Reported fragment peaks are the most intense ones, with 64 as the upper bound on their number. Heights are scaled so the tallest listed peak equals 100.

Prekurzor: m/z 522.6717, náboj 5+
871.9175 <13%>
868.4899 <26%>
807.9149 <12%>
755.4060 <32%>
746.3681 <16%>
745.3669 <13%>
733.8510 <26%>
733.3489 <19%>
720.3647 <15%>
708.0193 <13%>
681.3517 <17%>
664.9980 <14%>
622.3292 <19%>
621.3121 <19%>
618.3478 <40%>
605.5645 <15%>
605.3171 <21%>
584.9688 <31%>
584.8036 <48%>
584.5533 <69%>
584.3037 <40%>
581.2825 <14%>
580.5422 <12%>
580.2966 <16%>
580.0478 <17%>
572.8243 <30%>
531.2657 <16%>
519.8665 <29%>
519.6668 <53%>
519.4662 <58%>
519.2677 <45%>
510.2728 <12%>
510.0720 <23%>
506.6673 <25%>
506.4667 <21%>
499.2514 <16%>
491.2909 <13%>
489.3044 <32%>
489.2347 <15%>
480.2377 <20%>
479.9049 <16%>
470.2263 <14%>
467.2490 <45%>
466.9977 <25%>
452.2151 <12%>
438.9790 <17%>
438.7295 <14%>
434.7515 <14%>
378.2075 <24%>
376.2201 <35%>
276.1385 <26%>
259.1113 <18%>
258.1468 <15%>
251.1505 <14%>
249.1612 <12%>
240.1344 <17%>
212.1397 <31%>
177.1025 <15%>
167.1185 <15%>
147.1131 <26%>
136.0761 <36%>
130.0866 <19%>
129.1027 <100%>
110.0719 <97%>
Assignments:
147.1131 y1 +K
376.2201 y3 +TQ
489.3044 y4 +L
618.3478 y5 +E
755.4060 y6 +H
378.2075 y6^2
868.4899 y7 +I
434.7515 y7^2
491.2909 y8^2 +I
572.8243 y9^2 +Y
807.9149 y13^2
622.3292 y15^3 +LH
276.1385 b2 +KM(ox)
733.3489 b12^2
489.2347 b12^3
581.2825 b14^3 +YI
129.1027 y1-18
130.0866 y1-17
258.1468 y2-17
212.1397 b2-64
259.1113 b2-17
519.2677 p-17^5
470.2263 internal-PEKD
720.3647 internal-PEKDLH
110.0719 immonium H
136.0761 immonium Y
519.4662 p-17^5 isotope
519.6668 p-17^5 2nd isotope
519.8665 p-17^5 3rd isotope
733.8510 b12^2 isotope
Best hit: KM(ox)PEKDLHEGFHYIIHELTQK (0.99)
Elemental formula: C118H181N31O34S
Calculated mass: 2608.3108 Da
Mass error: +4.3 ppm
Intensity explained: 57%

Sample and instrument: Biological source: Homo sapiens. Digestion protease: trypsin. Peptides were fragmented with HCD.